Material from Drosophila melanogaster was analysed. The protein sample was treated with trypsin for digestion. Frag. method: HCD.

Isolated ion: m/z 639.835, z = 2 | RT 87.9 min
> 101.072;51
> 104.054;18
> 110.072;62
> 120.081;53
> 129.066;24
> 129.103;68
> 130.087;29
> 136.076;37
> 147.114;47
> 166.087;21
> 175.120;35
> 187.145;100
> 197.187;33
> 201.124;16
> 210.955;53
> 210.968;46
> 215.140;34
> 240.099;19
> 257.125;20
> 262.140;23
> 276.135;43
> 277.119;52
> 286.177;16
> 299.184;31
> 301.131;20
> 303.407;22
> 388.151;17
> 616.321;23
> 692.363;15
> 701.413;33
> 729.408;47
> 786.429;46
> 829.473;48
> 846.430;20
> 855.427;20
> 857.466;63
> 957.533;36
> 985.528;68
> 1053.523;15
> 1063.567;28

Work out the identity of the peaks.
166.087 y1 +F | 299.184 b3 +AAR | 616.321 b6 +PYG | 729.408 b7 +I | 786.429 b8 +G | 857.466 b9 +A | 985.528 b10 +Q | 276.135 y2-H2O | 277.119 y2-NH3 | 701.413 a7 | 829.473 a9 | 957.533 a10 | 257.125 internal GAQ | 101.072 imm(Q) | 120.081 imm(F) | 136.076 imm(Y)

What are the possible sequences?
AARPYGIGAQQF, 99%

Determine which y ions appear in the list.
y1.